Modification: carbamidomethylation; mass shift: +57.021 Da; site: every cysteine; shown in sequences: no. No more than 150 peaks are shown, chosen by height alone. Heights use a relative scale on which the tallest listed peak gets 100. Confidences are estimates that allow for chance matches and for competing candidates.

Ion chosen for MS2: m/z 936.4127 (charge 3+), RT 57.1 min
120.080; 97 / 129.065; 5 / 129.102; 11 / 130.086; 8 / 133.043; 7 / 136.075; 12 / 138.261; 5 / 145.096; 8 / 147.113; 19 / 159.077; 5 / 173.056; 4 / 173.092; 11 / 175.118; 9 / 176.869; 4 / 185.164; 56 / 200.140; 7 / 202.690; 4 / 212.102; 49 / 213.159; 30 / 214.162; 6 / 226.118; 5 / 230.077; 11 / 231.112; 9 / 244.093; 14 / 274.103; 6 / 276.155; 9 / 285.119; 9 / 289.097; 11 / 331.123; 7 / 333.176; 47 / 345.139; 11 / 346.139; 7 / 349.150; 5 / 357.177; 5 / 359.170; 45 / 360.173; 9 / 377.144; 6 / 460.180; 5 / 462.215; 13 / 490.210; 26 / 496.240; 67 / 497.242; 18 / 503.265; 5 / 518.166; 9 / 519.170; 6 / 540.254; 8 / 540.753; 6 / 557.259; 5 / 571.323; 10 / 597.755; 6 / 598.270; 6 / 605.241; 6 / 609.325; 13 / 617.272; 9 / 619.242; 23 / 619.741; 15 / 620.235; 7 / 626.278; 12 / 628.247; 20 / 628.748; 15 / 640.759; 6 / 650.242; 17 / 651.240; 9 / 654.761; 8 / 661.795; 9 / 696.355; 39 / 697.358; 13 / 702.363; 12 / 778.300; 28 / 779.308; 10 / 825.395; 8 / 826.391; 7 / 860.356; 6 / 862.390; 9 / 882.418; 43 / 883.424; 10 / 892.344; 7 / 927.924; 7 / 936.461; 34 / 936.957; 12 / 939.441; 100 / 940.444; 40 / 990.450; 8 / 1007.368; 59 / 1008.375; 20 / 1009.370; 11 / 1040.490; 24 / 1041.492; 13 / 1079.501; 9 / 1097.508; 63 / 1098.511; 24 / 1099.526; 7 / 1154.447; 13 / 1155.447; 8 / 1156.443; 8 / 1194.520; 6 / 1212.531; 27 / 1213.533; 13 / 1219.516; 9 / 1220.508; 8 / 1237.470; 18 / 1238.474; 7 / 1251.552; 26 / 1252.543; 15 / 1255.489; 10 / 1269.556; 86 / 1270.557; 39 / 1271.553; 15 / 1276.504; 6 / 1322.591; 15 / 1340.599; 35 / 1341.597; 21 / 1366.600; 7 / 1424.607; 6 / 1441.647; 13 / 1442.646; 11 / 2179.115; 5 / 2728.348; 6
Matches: {"VIPNFMCQGGDFTAGN(+0.98)GTGGESIYGEK": 0.99}
Modified residues: deamidation on N16
Formula: C120H179N31O43S2
Organism: Brassica napus
Neutral mass: 2806.216 Da
Residues the ladder does not order: V1-I2, P3-F5, G9-D11
What each peak is: y9 = 939.441; Imm-F = 120.080; y13 = 1269.556; y4 = 496.240; y11 = 1097.508; a2 = 185.164; internal-PN = 212.102; y3 = 333.176; internal-PNF = 359.170; y8 = 882.418; y9 isotope = 940.444; y13 isotope = 1270.557; y6 = 696.355; y14 = 1340.599; b2 = 213.159; internal-PNFMCQ = 778.300; y12 = 1212.531; y13-H2O = 1251.552; internal-PNFM = 490.210; y11 isotope = 1098.511; y10 = 1040.490; y14 isotope = 1341.597; y1 = 147.113; y4 isotope = 497.242; internal-PNFMC = 650.242; y14-H2O = 1322.591; y13 2nd isotope = 1271.553; internal-AGN(+0.98) = 244.093; y10 isotope = 1041.492; y6 isotope = 697.358; y12 isotope = 1213.533; y15 = 1441.647; y5 = 609.325; Imm-Y = 136.075; b6 = 702.363; y13-H2O++ = 626.278; y1-H2O = 129.102; internal-CQ = 289.097; internal-GGD = 230.077; y15 isotope = 1442.646; internal-TAGN(+0.98) = 345.139; internal-TA = 173.092; b5 = 571.323; y8 isotope = 883.424; internal-PNFMCQ isotope = 779.308; internal-PNFMC isotope = 651.240; b11 = 1219.516; y11-H2O = 1079.501; b7 = 862.390; internal-PNF isotope = 360.173; y2 = 276.155; y14-H2O++ = 661.795; b8 = 990.450; y11-H2O++ = 540.254; y7 = 825.395; y1-NH3 = 130.086; internal-TA-CO = 145.096; b12 = 1366.600; Imm-C(cam) = 133.043; internal-GN(+0.98)GT = 331.123; y11-H2O++ isotope = 540.753; b2 isotope = 214.162; internal-N(+0.98)GT = 274.103; internal-GGDF = 377.144; y12-H2O = 1194.520; y15-NH3 = 1424.607; internal-AG = 129.065; internal-GT = 159.077; internal-GD = 173.056

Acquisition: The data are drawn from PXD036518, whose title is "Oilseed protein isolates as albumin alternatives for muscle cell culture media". Sample conditions: organism: Brassica napus; material: rapeseed protein isolate; extract: alkaline extraction, acid precipitation, soluble at pH 7.2, ultrafiltration 3 kDa. Peptides were generated by digestion with trypsin. Run on Orbitrap Exploris 480, fragmented with HCD.